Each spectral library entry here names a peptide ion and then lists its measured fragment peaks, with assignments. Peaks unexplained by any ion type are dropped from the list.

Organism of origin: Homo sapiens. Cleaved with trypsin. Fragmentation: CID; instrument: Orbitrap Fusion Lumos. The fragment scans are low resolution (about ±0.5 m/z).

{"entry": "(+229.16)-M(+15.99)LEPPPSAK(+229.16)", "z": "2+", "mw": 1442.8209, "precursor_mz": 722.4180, "moz": [376.31, 377.24, 490.31, 619.36, 713.47, 728.43, 825.50, 826.46], "rel": [5, 6, 5, 59, 14, 9, 100, 6], "assignment": ["y(1)", "b(1)", "b(2)", "b(3)", "precursor-H2O 2+", "y(5)", "y(6)", "y(6) isotope"]}
Chance of being right: 99%

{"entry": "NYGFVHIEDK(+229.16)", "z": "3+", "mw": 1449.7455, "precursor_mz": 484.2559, "moz": [250.01, 278.11, 435.76, 446.29, 478.44, 491.23, 558.89, 587.36, 620.27, 668.79, 733.39], "rel": [18, 10, 4, 5, 15, 3, 6, 100, 2, 4, 2], "assignment": ["a(2)", "b(2)", "y(5) 2+", "y(9) 3+", "precursor-H2O 3+", "y(2)", "y(7) 2+", "y(8) 2+", "y(3)", "y(9) 2+", "y(4)"]}
Chance of being right: 99%

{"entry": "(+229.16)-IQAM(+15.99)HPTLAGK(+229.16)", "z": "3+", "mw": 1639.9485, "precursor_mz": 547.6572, "moz": [376.24, 408.30, 413.68, 433.30, 503.69, 504.30, 512.73, 541.70, 569.40, 604.84, 617.38, 689.35, 718.42, 815.50, 826.41, 827.41], "rel": [8, 53, 24, 44, 21, 45, 27, 100, 14, 32, 30, 16, 11, 27, 42, 7], "assignment": ["y(1)", "y(6) 2+", "b(5) 2+", "y(2)", "b(7)-H2O 2+", "y(3)", "b(7) 2+", "precursor-H2O 3+", "b(8) 2+", "b(9) 2+", "y(4)", "b(4)", "y(5)", "y(6)", "b(5)", "b(5) isotope"]}
Chance of being right: 99%